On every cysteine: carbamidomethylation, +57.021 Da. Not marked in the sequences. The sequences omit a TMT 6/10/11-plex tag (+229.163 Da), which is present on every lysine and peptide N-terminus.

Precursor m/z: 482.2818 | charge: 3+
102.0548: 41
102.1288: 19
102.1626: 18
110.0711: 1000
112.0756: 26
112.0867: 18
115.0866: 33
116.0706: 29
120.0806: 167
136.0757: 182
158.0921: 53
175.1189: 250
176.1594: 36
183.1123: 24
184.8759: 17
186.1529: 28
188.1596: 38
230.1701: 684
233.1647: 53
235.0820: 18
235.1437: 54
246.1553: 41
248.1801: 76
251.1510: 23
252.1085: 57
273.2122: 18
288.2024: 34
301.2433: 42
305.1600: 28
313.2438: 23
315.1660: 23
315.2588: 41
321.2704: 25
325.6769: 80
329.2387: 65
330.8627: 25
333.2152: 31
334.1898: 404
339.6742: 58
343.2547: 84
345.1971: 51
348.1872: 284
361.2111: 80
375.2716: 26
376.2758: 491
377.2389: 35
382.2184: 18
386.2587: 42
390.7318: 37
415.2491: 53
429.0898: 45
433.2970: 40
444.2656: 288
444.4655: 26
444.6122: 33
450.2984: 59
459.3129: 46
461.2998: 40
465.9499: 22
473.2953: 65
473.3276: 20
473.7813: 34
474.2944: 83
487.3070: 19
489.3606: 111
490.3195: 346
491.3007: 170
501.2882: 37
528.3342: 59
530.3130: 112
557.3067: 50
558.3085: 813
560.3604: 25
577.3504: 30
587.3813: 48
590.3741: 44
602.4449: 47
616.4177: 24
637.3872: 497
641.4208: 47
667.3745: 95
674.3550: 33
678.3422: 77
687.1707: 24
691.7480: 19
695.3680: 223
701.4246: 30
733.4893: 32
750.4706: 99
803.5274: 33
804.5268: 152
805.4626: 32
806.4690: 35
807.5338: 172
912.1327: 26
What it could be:
  VDNHLFNK (confident)
PTMs: only the fixed ones; Formula: C60[13C]8H107N15[15N]2O17; Precursor mass error: -0.3 ppm; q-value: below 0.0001; Observed mass: 1443.824 Da
Peaks accounted for:
y1 376.2758
y2 490.3195
y3 637.3872
y4 750.4706
y6^2+ 501.2882
b1 329.2387
b2 444.2656
b3 558.3085
b4 695.3680
b4^2+ 348.1872
y2-NH3 473.2953
b4-NH3 678.3422
b4-NH3^2+ 339.6742
a1 301.2433
a3 530.3130
a4 667.3745
int HL 251.1510
int NH 252.1085
H immonium 110.0711
F immonium 120.0806
whole tag 230.1701

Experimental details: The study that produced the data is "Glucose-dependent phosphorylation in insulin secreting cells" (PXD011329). Derived from Rattus norvegicus. Experimental condition: strain: INS-1E; material: cell lysate; medium: Krebs-Ringer bicarbonate HEPES buffer; multiplexed conditions: high glucose 16.7 mM and low glucose 2.5 mM at 5, 30 and 60 min. Proteolysis: trypsin. Acquired on LTQ Orbitrap Elite.